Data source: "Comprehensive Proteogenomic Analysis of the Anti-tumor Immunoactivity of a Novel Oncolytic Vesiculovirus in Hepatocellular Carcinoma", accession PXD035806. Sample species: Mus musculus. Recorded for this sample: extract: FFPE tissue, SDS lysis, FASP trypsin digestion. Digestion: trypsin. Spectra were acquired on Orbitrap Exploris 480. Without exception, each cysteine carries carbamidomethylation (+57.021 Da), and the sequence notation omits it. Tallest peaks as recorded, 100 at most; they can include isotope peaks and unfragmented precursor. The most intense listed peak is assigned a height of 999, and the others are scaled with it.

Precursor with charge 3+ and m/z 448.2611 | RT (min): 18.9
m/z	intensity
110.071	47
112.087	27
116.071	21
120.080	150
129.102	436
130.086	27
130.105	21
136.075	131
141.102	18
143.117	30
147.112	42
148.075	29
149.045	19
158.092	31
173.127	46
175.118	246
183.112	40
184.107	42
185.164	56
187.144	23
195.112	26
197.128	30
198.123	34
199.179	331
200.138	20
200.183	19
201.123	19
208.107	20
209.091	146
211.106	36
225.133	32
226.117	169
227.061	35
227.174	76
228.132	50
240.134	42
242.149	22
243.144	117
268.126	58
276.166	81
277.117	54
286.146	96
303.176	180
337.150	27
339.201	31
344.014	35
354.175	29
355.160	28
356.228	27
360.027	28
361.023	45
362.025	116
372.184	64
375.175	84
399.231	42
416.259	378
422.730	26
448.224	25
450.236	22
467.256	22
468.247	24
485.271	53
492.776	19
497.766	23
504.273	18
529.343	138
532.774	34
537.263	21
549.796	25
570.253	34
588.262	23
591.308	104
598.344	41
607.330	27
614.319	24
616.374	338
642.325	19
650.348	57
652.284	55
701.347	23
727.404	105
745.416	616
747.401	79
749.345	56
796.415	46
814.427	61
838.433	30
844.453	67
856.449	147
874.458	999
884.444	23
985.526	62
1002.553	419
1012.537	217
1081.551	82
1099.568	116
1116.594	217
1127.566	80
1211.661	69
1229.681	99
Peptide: ILNKEESLLQR
Posterior probability: 0.99
Modified residues: none
Chemical formula: C58H103N17O19
Source protein: Class II histocompatibility antigen, M beta 1 chain (H2-DMb1, P35737)
Residues: 79-89
Organism: Mus musculus
Order taken from the database: none
Peak assignments:
| m/z | ion |
|---|---|
| 874.458 | y7 |
| 745.416 | y6 |
| 1002.553 | y8 |
| 416.259 | y3 |
| 616.374 | y5 |
| 199.179 | a2 |
| 175.118 | y1 |
| 1116.594 | y9 |
| 303.176 | y2 |
| 856.449 | y7-H2O |
| 529.343 | y4 |
| 243.144 | int(NK) |
| 1099.568 | y9-NH3 |
| 1229.681 | y10 |
| 286.146 | y2-NH3 |
| 227.174 | b2 |
| 1211.661 | y10-H2O |
| 372.184 | int(NKE) |
| 985.526 | y8-NH3 |
| 814.427 | b7 |
| 485.271 | int(LNKE) |
| 228.132 | int(LN) |
| 796.415 | b7-H2O |
| 173.127 | int(SL-CO) |
| 399.231 | y3-NH3 |
| 183.112 | int(SL-H2O) |
| 158.092 | y1-NH3 |
| 354.175 | int(NKE-H2O) |
| 356.228 | int(LNK) |
| 112.087 | Imm-R-NH3 |
| 549.796 | y9-H2O++ |
| 242.149 | int(LQ) |
| 200.138 | int(LN-CO) |
| 200.183 | a2 M+1 |
| 492.776 | y8-H2O++ |
| 201.123 | int(SL) |